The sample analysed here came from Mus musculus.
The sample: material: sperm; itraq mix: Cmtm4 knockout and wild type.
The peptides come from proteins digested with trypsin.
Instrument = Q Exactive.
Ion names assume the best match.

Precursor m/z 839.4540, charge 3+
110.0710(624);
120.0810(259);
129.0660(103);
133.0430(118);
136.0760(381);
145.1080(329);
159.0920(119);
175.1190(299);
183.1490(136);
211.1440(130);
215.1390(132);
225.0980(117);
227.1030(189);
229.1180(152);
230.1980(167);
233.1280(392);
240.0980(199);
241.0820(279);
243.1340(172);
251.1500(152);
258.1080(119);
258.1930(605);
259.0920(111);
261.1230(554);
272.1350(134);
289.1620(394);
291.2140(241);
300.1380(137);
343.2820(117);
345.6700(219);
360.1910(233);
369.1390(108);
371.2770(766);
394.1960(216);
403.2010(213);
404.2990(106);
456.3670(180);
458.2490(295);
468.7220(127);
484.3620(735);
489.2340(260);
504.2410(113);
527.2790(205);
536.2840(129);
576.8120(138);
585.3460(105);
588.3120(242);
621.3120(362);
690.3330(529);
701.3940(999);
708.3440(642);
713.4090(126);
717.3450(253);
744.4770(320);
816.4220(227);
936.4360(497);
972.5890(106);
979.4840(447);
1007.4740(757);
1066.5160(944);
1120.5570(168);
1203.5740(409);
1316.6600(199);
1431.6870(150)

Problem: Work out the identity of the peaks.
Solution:
y6: 701.3940
y9: 1066.5160
b2: 371.2770
b3: 484.3620
imm. H: 110.0710
b1: 258.1930
int. PY: 261.1230
y8: 979.4840
y10: 1203.5740
y2: 289.1620
int. PY-CO: 233.1280
imm. Y: 136.0760
cleaved tag: 145.1080
b5: 744.4770
y1: 175.1190
int. PYVE: 489.2340
int. PYVELD: 717.3450
y5: 588.3120
int. PYV: 360.1910
y7: 816.4220
y11: 1316.6600
a3: 456.3670
int. EL: 243.1340
a1: 230.1980
int. LH: 251.1500
int. VE: 229.1180
y12: 1431.6870
int. LP-CO: 183.1490
y2-NH3: 272.1350
int. EL-CO: 215.1390
int. LP: 211.1440
a2: 343.2820
int. HS: 225.0980
b7: 972.5890

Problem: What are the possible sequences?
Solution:
#1 (itraq4)-LILPYVELDLHSYDLGIENR (high, 99%)

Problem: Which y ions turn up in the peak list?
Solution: y1, y2, y5, y6, y7, y8, y9, y10, y11 and y12.

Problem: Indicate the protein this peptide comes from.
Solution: Isocitrate dehydrogenase [NADP] cytoplasmic (Idh1, O88844), residues 30 to 49.